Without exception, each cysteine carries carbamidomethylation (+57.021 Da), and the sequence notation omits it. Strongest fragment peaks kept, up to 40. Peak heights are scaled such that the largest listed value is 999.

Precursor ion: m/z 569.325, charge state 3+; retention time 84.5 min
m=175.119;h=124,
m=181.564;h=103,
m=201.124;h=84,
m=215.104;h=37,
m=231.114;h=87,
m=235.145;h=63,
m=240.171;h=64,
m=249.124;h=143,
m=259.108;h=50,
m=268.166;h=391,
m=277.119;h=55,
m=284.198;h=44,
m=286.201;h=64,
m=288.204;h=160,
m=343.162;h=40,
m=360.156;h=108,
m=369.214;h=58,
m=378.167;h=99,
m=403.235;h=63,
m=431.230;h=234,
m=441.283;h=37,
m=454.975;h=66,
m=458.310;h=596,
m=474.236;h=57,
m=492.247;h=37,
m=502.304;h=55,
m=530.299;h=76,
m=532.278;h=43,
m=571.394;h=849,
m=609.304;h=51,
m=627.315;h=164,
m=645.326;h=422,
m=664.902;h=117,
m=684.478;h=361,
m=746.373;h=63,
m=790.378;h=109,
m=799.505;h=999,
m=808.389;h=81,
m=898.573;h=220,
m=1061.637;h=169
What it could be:
1. EFTPK[+42.0106]YVDILK[+42.0106]IR - 0.90
PTMs: acetylation on K5 and acetylation on K11; Monoisotopic mass: 1704.9451 Da; Share of listed intensity explained: 88%; Bonds covered: 10 of 12; Protein match: Pre-mRNA-splicing factor ATP-dependent RNA helicase PRP43 (PRP43, P53131); Residues: 78-90; Organism: Saccharomyces cerevisiae; Precursor neutral mass: 1704.953 Da; Order not shown by the fragments: E1-F2, P4-K5
Peak labels: y1 at 175.119 | int VD at 215.104 | int PK[+42.0106]-CO at 240.171 | a2 at 249.124 | b2-H2O at 259.108 | int PK[+42.0106] at 268.166 | b2 at 277.119 | int LK[+42.0106] at 284.198 | y4(2+) at 286.201 | y2 at 288.204 | b3-H2O at 360.156 | int TPK[+42.0106] at 369.214 | b3 at 378.167 | int PK[+42.0106]Y at 431.230 | y3-NH3 at 441.283 | y3 at 458.310 | int PK[+42.0106]YV at 530.299 | int TPK[+42.0106]Y at 532.278 | y4 at 571.394 | b5-H2O at 627.315 | b5 at 645.326 | y10(2+) at 664.902 | y5 at 684.478 | b6-H2O at 790.378 | y6 at 799.505 | b6 at 808.389 | y7 at 898.573 | y8 at 1061.637

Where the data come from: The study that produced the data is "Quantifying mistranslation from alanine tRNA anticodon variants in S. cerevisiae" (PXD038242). Source organism: Saccharomyces cerevisiae. Sample conditions: material: cells; medium: medium lacking leucine and uracil. The enzyme used for digestion was trypsin. Instrument: Orbitrap Eclipse; fragmentation: HCD.